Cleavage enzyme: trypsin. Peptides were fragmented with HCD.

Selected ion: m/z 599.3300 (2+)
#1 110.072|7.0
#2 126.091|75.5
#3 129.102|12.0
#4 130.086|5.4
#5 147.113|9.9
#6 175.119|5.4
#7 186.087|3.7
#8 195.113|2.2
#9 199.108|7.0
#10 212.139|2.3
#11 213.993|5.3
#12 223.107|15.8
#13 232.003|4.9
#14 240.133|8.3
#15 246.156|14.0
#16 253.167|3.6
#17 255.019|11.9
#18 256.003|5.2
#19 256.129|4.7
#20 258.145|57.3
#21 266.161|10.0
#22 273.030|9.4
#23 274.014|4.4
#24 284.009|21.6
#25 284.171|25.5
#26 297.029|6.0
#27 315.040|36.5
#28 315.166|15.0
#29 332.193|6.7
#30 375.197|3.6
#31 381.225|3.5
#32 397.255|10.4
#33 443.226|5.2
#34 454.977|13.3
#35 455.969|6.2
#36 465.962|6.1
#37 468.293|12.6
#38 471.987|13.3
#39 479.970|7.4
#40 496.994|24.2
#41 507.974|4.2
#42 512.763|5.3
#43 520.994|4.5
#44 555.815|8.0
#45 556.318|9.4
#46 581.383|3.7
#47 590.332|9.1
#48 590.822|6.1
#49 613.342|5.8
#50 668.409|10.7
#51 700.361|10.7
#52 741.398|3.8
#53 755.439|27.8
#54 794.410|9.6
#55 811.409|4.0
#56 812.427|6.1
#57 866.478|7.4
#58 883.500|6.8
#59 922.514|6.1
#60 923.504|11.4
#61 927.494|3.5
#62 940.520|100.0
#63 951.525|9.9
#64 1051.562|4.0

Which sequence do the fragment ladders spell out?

The precursor is at m/z 599.3300, its charge is 2+, and its neutral mass is 1196.645 Da.

y series, reading in from the C-terminus, initial value water plus a proton (19.018):
y1 147.113: +128.095 = K
y2 284.171: +137.058 = H
y3 397.255: +113.084 = L/I
y4 468.293: +71.038 = A
y5 581.383: +113.090 = L/I
y6 668.409: +87.026 = S
y7 755.439: +87.030 = S
y8 883.500: +128.061 = Q
y9 940.520: +57.020 = G
Beyond the last y ion, up to the whole peptide (MH+): 257.13 = possibly A + W, or E + K, or R + T (order not shown)

b ladder, read from the N-terminal end, beginning with a proton (1.007):
b2 258.145: +257.138 = possibly E + K, or R + T (order not shown)
b3 315.166: +57.021 = G
b4 443.226: +128.060 = Q
b(n) 1051.562: +608.336 = a gap (residues unknown)
Remaining mass between the last b ion and MH+ - H2O: 128.08 = K

Together the steps give [257.138]GQSSLALHK, with each open stretch written as its mass. L = Leu or Ile.

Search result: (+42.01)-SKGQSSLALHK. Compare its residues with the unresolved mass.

Gap 257.138 -> (+42.01)-SK (257.138)
The whole peptide comes to 1196.651 Da, against 1196.645 measured.

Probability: 0.85
Competing matches: SK(+42.01)GQSSLALHK [0.05]
Fragment assignments (top candidate):
147.113	y1 +K
284.171	y2 +H
397.255	y3 +L
468.293	y4 +A
581.383	y5 +L
668.409	y6 +S
755.439	y7 +S
883.500	y8 +Q
940.520	y9 +G
258.145	b2 +(+42.01)-SK
315.166	b3 +G
443.226	b4 +Q
1051.562	b10
129.102	y1-H2O
130.086	y1-NH3
266.161	y2-H2O
866.478	y8-NH3
922.514	y9-H2O
240.133	b2-H2O
590.332	precursor-H2O(2+)
590.822	precursor-NH3(2+)
186.087	internal GQ
110.072	H immonium